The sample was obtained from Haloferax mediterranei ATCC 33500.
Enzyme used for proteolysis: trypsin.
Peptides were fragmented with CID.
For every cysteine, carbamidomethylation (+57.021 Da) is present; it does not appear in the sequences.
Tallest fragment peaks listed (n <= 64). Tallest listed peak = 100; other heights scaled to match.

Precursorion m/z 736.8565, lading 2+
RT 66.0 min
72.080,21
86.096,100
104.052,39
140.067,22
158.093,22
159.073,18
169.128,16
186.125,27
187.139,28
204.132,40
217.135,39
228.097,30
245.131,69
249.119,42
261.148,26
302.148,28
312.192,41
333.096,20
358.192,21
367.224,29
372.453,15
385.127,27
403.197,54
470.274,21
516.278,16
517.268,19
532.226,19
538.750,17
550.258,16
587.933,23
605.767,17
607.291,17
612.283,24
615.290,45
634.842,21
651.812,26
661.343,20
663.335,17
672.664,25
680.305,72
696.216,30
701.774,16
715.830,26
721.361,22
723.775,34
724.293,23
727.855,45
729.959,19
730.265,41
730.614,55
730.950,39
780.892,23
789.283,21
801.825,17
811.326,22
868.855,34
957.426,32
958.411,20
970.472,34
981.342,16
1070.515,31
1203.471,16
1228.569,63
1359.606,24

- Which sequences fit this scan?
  {"IMGTLFENEAYGK": "confident"}

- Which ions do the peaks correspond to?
  imm. L/I (86.096) | imm. M (104.052) | y2+ (204.132) | a2+ (217.135) | b2+ (245.131) | b3+ (302.148) | b4+ (403.197) | b5+ (516.278) | b6+ (663.335) | y12++ (680.305) | p-H2O++ (727.855) | y8+ (957.426) | y9+ (1070.515) | y11+ (1228.569) | y12+ (1359.606)

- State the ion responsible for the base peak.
  The ion observed at m/z 86.096 is imm. L/I. It represents the immonium ion of leucine or isoleucine.

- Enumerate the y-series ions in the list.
  y2, y8, y9, y11 and y12.

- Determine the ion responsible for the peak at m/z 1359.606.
  Assignment for m/z 1359.606: y12+, i.e. the last 12 residues (MGTLFENEAYGK), charge 1+.

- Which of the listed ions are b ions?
  b2, b3, b4, b5 and b6.